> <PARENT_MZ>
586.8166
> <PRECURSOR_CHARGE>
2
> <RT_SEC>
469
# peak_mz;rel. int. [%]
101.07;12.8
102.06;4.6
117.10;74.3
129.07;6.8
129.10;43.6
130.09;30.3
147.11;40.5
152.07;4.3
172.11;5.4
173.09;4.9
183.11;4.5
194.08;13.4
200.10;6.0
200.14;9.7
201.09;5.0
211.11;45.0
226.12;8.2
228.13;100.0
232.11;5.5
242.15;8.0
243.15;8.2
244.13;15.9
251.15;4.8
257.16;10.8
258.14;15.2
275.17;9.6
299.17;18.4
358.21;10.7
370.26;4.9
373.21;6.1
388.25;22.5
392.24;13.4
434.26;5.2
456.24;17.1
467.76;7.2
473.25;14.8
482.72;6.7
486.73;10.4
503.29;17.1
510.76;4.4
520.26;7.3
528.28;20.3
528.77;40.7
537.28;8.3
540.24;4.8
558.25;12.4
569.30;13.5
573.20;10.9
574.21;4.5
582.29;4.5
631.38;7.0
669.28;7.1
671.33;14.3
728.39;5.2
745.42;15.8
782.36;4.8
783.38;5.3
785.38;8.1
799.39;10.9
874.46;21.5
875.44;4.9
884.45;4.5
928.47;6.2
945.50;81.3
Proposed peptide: VQAENKDLQK
ID confidence: confident, 99%
Close rivals: -
Modifications: none
Chemical formula: C49H85N15O18
Monoisotopic mass: 1171.6197 Da
Cleavages seen: 9 of 9
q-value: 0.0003
Protein: Leucine-rich repeat-containing protein DDB_G0290503 isoform X1 (LOC106569441, A0ABM3CUI0)
Residues: 437-446
Taxon: Salmo salar
Order not shown by the fragments: none
Fragment matches: imm Q at 101.07; imm E at 102.06; y1-H2O+ at 129.10; y1-NH3+ at 130.09; y1+ at 147.11; internal-QA-CO at 172.11; internal-AE-CO at 173.09; internal-QA at 200.10; a2+ at 200.14; internal-AE at 201.09; b2-NH3+ at 211.11; b2+ at 228.13; internal-LQ at 242.15; internal-NK at 243.15; internal-KD at 244.13; y2-H2O+ at 257.16; y2-NH3+ at 258.14; y2+ at 275.17; b3+ at 299.17; y6++ at 373.21; y3+ at 388.25; y8++ at 473.25; y4+ at 503.29; y9-H2O++ at 528.28; y9-NH3++ at 528.77; y9++ at 537.28; y5+ at 631.38; y6-NH3+ at 728.39; y6+ at 745.42; b7+ at 785.38; y7+ at 874.46; y8-NH3+ at 928.47; y8+ at 945.50

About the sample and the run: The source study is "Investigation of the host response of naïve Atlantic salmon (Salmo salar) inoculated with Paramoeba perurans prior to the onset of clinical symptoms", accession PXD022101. Sample species: Salmo salar. Recorded for this sample: material: blood serum. Enzyme used for proteolysis: trypsin. Recorded with HCD fragmentation (instrument: Q Exactive).